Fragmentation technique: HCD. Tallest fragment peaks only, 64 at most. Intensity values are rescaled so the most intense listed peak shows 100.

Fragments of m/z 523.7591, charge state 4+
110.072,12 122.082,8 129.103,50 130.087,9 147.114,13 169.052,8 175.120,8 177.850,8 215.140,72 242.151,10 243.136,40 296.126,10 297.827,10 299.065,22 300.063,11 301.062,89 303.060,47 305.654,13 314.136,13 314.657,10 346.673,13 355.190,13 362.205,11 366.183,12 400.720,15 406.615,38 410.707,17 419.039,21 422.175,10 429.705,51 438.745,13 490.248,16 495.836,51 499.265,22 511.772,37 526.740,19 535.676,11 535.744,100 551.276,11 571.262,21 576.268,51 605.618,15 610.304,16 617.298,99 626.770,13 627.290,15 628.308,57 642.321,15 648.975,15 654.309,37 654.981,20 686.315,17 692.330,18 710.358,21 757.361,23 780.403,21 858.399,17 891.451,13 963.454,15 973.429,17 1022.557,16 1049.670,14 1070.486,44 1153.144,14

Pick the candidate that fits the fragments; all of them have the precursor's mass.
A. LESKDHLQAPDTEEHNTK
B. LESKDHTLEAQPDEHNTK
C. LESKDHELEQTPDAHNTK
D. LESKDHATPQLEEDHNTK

Candidate A. The b and y ion matches total 16 for A, 9 for B, 7 for C and 8 for D.

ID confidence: 99%
Fragment annotation: 110.072: immonium H, 129.103: y1-H2O, 130.087: y1-NH3, 147.114: y1, 215.140: a2, 242.151: LQ internal, 243.136: b2, 296.126: PDT-H2O internal, 305.654: y5-H2O(2+), 314.136: PDT internal, 314.657: y5(2+), 346.673: b6-H2O(2+), 362.205: y3, 429.705: y7(2+), 499.265: y4, 511.772: b9(2+), 526.740: y9-H2O(2+), 535.744: y9(2+), 571.262: y10(2+), 610.304: y5-H2O, 617.298: y16(3+), 626.770: y11-NH3(2+), 628.308: y5, 692.330: b6-H2O, 710.358: b6, 757.361: y6, 858.399: y7, 973.429: y8, 1070.486: y9